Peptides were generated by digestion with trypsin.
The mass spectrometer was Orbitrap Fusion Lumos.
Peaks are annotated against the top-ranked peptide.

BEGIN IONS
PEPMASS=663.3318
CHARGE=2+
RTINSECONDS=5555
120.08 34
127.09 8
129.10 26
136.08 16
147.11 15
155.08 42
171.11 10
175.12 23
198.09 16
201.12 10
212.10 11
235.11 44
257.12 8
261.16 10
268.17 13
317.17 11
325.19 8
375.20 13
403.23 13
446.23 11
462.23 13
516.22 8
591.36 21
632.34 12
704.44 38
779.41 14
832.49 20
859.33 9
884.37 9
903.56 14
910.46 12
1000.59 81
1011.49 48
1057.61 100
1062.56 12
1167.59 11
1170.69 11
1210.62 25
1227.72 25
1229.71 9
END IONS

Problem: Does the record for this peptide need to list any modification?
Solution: Negative.

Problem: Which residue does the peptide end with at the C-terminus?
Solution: That is lysine (K).

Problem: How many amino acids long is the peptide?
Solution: It has 12 residues.

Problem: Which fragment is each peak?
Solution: y1 147.11 | y3 462.23 | y5 632.34 | y6 779.41 | y7 910.46 | y8 1011.49 | y10 1167.59 | y1-H2O 129.10 | b3-H2O 198.09 | imm. F 120.08

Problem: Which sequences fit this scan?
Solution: ASGVTMFGIWEK - very high, 99%

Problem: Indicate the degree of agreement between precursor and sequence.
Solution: The theoretical m/z is 663.3316, which gives an error of +0.4 ppm.

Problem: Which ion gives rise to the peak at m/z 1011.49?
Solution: That peak, m/z 1011.49, is y8: the last 8 residues (TMFGIWEK), charge 1+.

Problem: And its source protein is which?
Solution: Radial spoke head 1 homolog (g.18196, A0A1B6FDP7, Cuerna arida), residues 129 to 140.